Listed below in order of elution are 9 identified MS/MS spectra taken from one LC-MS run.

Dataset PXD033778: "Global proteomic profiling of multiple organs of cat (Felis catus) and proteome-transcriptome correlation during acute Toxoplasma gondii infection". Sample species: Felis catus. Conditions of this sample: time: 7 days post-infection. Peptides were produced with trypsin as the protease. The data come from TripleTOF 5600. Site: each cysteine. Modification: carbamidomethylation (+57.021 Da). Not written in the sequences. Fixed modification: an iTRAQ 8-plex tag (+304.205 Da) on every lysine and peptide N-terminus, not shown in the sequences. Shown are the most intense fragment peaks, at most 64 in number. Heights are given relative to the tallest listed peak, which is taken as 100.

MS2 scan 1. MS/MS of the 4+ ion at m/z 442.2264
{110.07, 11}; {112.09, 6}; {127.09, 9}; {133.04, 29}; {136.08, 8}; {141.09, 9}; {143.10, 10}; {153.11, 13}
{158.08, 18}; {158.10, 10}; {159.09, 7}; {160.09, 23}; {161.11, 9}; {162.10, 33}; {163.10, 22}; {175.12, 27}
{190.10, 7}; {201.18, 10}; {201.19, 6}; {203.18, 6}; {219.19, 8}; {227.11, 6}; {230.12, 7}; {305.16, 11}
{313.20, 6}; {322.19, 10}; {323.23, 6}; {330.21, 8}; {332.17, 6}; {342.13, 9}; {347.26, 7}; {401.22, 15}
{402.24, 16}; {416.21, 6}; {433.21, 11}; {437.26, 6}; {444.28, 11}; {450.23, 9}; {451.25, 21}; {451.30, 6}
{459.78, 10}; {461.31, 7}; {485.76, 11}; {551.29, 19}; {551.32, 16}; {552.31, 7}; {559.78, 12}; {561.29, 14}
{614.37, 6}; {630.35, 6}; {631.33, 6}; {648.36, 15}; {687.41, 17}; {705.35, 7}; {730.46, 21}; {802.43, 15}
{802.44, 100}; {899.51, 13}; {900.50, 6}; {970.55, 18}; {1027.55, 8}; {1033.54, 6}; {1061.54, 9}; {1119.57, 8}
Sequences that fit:
* RPEDVCGPTQFR | 99%
Fragment annotation: {"802.44": "b4", "175.12": "y1", "451.25": "b5^2", "551.29": "y4", "687.41": "b3", "648.36": "y5", "559.78": "b7^2", "305.16": "y2-NH3", "433.21": "y3-NH3", "322.19": "y2", "1061.54": "b6", "461.31": "b1", "112.09": "imm. R-NH3", "631.33": "y5-NH3", "1033.54": "a6"}

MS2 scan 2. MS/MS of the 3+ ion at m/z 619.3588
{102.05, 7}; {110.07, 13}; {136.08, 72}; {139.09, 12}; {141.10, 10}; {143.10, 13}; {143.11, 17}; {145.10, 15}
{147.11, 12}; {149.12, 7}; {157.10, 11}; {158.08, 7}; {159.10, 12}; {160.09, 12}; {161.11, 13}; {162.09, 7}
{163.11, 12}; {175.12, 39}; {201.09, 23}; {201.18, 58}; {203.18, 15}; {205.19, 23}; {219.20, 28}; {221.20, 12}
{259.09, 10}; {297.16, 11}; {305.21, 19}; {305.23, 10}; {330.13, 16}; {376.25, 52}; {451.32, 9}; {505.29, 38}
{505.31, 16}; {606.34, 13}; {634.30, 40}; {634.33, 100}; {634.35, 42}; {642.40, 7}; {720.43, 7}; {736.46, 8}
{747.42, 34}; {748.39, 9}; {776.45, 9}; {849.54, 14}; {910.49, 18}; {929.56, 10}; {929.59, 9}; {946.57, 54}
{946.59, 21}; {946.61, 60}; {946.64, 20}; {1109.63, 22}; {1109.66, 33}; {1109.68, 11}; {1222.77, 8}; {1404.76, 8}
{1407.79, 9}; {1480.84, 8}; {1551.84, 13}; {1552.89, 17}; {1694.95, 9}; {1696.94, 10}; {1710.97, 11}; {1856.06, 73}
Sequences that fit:
* AEEIYPIKER | 99%
Fragment annotation: {"634.33": "b3", "1856.06": "precursor", "136.08": "imm. Y", "946.61": "y5", "376.25": "b1", "175.12": "y1", "505.29": "b2", "747.42": "b4", "1109.66": "y6", "910.49": "b5", "1552.89": "b8", "849.54": "y4", "606.34": "a3", "929.56": "y5-NH3", "736.46": "y3", "1222.77": "y7", "1480.84": "y9", "102.05": "imm. E"}

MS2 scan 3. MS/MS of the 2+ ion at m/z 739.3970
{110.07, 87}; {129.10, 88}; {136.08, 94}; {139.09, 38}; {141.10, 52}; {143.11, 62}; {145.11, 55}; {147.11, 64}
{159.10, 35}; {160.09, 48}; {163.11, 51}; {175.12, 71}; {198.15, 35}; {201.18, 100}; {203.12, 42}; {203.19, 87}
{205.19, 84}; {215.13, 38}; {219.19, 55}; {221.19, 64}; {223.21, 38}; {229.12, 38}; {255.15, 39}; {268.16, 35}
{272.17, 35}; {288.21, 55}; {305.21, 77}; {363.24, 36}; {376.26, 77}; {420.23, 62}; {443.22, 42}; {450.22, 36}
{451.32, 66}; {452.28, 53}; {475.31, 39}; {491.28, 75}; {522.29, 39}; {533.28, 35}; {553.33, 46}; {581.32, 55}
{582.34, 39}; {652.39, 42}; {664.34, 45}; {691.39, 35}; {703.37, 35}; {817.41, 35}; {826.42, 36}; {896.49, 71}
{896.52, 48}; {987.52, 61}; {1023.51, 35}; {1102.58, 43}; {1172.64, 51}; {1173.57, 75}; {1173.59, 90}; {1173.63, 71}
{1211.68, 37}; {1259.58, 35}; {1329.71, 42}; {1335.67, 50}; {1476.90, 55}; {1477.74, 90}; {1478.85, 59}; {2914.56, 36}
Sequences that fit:
* ADVAFHFNPR | 90%
Fragment annotation: {"110.07": "imm. H", "376.26": "b1", "491.28": "b2", "175.12": "y1", "987.52": "y8", "255.15": "y2-NH3", "272.17": "y2", "533.28": "y4", "817.41": "y6"}

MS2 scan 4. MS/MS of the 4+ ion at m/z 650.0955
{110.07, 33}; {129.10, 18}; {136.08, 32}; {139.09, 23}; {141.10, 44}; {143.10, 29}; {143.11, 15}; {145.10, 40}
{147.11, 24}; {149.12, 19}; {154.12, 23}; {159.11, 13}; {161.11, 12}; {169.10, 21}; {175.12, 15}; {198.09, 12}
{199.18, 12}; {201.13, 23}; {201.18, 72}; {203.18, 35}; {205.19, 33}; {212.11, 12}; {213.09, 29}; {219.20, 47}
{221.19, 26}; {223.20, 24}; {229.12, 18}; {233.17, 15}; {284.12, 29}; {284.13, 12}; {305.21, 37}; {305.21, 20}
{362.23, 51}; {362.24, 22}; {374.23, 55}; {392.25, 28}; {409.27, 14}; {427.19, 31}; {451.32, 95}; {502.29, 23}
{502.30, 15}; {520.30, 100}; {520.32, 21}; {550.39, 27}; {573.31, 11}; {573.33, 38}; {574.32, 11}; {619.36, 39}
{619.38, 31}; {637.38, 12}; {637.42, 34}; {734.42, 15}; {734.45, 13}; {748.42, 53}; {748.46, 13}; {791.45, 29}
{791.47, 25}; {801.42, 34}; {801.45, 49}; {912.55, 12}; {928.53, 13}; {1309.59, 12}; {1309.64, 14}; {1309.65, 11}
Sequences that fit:
* GPNLDIDTPDVDIHGPEGK | 90%
Fragment annotation: {"451.32": "y1", "801.45": "b5", "619.36": "y3-H2O", "573.33": "b3", "110.07": "imm. H", "791.45": "y5", "734.42": "y4", "928.53": "y6", "637.38": "y3"}

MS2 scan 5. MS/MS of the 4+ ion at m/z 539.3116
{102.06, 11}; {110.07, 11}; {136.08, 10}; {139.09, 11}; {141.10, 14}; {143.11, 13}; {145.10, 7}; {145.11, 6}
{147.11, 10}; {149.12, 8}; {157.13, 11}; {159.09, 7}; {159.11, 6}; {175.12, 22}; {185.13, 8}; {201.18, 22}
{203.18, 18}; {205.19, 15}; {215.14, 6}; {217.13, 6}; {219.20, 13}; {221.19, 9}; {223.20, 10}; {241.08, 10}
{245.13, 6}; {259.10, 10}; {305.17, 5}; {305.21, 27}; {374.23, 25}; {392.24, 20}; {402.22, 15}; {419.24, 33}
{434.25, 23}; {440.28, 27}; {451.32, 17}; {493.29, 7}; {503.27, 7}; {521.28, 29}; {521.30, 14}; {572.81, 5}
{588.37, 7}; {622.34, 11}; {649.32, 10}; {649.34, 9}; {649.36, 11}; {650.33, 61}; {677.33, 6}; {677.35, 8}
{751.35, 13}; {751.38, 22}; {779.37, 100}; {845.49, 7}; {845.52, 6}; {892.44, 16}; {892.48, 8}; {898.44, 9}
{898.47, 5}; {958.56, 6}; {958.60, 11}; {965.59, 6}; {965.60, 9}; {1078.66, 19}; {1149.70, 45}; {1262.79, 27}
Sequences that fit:
* SEEEILAINKPFR | 99%
Fragment annotation: {"779.37": "b4", "650.33": "b3", "1149.70": "y7", "419.24": "y3", "521.28": "b2", "1262.79": "y8", "305.21": "intact tag", "175.12": "y1", "751.38": "a4", "392.24": "b1", "1078.66": "y6", "892.44": "b5", "402.22": "y3-NH3", "157.13": "int LA-CO", "622.34": "a3", "185.13": "int LA", "493.29": "a2", "503.27": "b2-H2O", "965.59": "y5"}

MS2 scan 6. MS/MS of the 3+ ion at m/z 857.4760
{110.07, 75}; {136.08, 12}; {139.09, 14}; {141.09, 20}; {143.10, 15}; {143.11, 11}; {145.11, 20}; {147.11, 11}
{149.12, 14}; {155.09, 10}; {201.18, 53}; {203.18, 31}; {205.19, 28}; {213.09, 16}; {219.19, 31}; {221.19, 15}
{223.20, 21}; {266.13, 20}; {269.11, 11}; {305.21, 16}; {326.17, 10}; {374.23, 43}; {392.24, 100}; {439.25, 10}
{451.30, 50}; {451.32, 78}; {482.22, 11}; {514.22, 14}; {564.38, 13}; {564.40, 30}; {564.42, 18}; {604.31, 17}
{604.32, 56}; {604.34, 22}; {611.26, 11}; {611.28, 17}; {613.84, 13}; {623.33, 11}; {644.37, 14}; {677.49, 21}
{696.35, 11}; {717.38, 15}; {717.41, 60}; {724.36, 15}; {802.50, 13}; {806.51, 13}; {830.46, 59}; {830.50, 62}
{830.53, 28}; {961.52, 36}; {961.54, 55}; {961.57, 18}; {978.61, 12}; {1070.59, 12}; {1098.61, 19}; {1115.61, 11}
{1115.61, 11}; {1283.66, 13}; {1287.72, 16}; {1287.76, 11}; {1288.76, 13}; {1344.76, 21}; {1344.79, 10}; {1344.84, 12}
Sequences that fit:
* SPDLLMHQGPPDTAEIIK | 99%
Fragment annotation: {"392.24": "b1", "451.32": "y1", "110.07": "imm. H", "830.50": "b5", "717.41": "b4", "604.32": "b3", "961.54": "b6", "564.40": "y2", "1344.76": "y10", "677.49": "y3", "266.13": "int HQ", "1098.61": "b7", "213.09": "int PD", "644.37": "y9^2", "802.50": "a5", "1283.66": "b9", "806.51": "y4", "613.84": "b8^2", "1288.76": "y9 13C", "978.61": "y6", "269.11": "int MH", "1287.76": "y9", "326.17": "int PDL"}

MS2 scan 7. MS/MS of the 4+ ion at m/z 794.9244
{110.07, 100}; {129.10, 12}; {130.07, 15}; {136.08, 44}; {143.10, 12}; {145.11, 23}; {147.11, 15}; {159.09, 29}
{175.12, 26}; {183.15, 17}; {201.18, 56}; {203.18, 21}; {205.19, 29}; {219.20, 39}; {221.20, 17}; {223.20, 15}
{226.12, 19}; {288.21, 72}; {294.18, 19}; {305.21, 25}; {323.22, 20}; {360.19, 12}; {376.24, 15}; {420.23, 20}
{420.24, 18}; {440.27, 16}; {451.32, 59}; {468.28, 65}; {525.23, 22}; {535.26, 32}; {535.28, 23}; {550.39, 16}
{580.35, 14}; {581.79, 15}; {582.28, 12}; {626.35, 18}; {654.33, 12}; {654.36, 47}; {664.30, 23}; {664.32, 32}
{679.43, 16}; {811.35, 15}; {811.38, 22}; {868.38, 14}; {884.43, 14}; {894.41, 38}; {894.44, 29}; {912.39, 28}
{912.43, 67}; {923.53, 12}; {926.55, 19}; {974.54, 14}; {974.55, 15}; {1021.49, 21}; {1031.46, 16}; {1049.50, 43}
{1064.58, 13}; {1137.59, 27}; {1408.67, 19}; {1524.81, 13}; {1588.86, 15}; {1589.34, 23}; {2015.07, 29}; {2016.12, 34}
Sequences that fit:
* DDEFTHLYTLIVRPDNTYEVK | 99%
Fragment annotation: {"110.07": "imm. H", "912.43": "b5", "451.32": "y1", "136.08": "imm. Y", "1049.50": "b6", "894.41": "b5-H2O", "664.32": "b3", "535.26": "b2", "811.38": "b4", "1408.67": "b9-H2O", "926.55": "y13^2", "420.24": "b1", "1031.46": "b6-H2O", "550.39": "y2", "679.43": "y3", "1588.86": "precursor^2", "581.79": "b7^2", "884.43": "a5", "1524.81": "y10", "654.33": "b8-H2O^2"}

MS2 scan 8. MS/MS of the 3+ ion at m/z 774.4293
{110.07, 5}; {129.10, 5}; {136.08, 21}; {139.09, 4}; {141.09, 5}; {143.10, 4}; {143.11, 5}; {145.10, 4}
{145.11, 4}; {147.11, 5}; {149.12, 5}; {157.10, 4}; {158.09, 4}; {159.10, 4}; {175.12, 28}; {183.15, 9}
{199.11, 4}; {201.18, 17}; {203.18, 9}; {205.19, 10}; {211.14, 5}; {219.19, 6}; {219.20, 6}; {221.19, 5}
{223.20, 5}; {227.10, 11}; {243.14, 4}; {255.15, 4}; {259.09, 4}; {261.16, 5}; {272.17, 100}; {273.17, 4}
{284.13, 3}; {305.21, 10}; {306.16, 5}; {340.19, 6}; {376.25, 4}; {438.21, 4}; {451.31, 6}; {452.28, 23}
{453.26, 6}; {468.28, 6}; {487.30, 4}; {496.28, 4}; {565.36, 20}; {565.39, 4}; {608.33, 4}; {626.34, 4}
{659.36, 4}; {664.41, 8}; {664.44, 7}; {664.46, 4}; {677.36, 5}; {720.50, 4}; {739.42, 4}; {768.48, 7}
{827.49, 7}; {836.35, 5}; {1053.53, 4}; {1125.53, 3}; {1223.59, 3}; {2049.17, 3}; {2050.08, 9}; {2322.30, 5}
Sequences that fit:
* FLVYVANFDEKDPR | 90%
Fragment annotation: {"272.17": "y2", "175.12": "y1", "452.28": "b1", "136.08": "imm. Y", "565.36": "b2", "305.21": "intact tag", "2050.08": "b12", "664.44": "b3", "827.49": "b4", "158.09": "y1-NH3", "255.15": "y2-NH3"}

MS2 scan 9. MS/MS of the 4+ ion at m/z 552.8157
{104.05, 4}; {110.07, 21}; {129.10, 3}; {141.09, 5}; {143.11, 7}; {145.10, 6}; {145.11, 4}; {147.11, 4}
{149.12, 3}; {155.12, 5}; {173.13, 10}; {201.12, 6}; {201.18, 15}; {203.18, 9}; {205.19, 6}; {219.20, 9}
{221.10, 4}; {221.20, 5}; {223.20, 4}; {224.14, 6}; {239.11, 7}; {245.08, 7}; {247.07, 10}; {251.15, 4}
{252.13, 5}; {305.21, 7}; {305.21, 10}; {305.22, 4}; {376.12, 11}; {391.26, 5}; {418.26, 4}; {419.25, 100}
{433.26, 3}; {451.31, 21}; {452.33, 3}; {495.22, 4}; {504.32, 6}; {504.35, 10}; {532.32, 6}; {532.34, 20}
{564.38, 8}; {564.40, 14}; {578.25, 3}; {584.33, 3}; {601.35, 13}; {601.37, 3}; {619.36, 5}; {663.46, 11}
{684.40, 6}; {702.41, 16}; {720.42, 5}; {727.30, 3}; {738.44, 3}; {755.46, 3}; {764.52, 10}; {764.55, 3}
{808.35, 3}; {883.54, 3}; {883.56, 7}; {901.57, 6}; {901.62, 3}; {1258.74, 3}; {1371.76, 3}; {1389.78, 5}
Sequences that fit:
* NLSTVMDEIHTVLK | 99%
Fragment annotation: {"419.25": "b1", "110.07": "imm. H", "451.31": "y1", "532.34": "b2", "702.41": "b4-H2O", "564.40": "y2", "601.35": "b3-H2O", "376.12": "int MDE", "663.46": "y3", "504.35": "a2", "173.13": "int LS-CO", "305.21": "intact tag", "764.52": "y4", "247.07": "int MD", "883.56": "y5-H2O", "239.11": "int HT", "245.08": "int DE", "901.57": "y5", "201.12": "int LS", "391.26": "a1", "720.42": "b4", "619.36": "b3", "1389.78": "y9", "221.10": "int HT-H2O", "251.15": "int IH", "495.22": "int DEIH", "104.05": "imm. M", "1371.76": "y9-H2O", "1258.74": "y8"}